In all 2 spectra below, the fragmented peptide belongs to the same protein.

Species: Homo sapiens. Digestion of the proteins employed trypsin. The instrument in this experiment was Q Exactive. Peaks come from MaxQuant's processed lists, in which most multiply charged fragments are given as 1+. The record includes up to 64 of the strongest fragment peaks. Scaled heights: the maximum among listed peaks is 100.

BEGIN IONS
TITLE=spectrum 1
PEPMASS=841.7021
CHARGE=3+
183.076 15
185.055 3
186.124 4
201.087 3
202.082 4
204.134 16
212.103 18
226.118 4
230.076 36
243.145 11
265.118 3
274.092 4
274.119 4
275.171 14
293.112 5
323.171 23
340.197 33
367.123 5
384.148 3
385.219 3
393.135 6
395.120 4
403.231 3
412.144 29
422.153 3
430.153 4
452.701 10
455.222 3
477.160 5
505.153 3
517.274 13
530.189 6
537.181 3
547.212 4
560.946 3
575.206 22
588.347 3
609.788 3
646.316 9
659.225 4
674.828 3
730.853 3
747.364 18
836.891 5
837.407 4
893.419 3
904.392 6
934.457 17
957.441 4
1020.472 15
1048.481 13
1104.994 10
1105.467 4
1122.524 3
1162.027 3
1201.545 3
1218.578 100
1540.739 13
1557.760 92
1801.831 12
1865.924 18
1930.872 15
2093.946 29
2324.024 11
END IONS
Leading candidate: EANN[Deamidated]YEEDPNKPTSWTENQAGK
Certainty: highly likely
Also possible: EAN[Deamidated]NYEEDPNKPTSWTENQAGK (less likely)
The peaks do not settle the modification site.
Peak assignments for the first candidate: 183.076 b2-H2O, 186.124 y2-H2O, 201.087 b2, 202.082 int(NN[Deamidated]-CO), 204.134 y2, 212.103 int(PN), 230.076 int(NN[Deamidated]), 243.145 int(NK), 265.118 int(YE-CO), 274.119 int(SW), 275.171 y3, 293.112 int(YE), 340.197 int(PNK), 385.219 y4-H2O, 403.231 y4, 412.144 b4-H2O, 422.153 int(YEE), 430.153 b4, 455.222 int(DPNK), 517.274 y5, 537.181 int(N[Deamidated]YEE), 575.206 b5-H2O, 609.788 y11^2, 646.316 y6, 730.853 y13^2, 747.364 y7, 836.891 y15^2, 957.441 y17-NH3^2, 1020.472 y9, 1104.994 y19^2, 1162.027 y20^2, 1201.545 y11-NH3, 1218.578 y11, 1540.739 y14-NH3, 1557.760 y14, 1801.831 y16, 1930.872 y17, 2093.946 y18

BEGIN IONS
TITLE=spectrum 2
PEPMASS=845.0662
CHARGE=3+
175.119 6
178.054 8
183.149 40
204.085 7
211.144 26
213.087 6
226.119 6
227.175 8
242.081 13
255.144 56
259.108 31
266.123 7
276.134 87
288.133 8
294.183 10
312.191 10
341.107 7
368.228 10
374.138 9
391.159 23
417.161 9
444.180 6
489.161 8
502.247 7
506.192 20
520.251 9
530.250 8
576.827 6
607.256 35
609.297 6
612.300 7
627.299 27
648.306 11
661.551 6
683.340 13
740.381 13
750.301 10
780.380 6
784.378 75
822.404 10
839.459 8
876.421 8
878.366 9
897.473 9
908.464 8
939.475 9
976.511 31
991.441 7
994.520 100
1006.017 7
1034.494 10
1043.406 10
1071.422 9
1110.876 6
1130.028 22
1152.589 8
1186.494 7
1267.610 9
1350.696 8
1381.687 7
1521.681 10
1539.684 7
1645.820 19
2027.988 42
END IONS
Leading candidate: FQDDPDGLHQLDGTPLTAEDIVH
Certainty: almost certain
Also possible: none found
Peak assignments: 183.149 int(PL-CO), 211.144 int(PL), 213.087 int(DP), 255.144 y2, 259.108 b2-NH3, 266.123 int(HQ), 276.134 b2, 294.183 int(TPL-H2O), 312.191 int(TPL), 368.228 y3, 374.138 b3-NH3, 391.159 b3, 417.161 int(TAED), 489.161 b4-NH3, 506.192 b4, 520.251 int(PDGLH), 612.300 y5, 627.299 int(PLTAED), 648.306 int(PDGLHQ), 683.340 y6, 784.378 y7, 897.473 y8, 908.464 y17^2, 976.511 y9-H2O, 994.520 y9, 1152.589 y11, 1267.610 y12, 1521.681 b14-H2O, 1539.684 b14, 1645.820 y15, 2027.988 y19

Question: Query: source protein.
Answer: Secretogranin-3 (SCG3, Q8WXD2).

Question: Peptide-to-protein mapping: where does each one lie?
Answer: FQDDPDGLHQLDGTPLTAEDIVH (131-153), EANNYEEDPNKPTSWTENQAGK (204-225).

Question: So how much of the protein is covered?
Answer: They cover 10% of the protein, 45 of its 468 residues.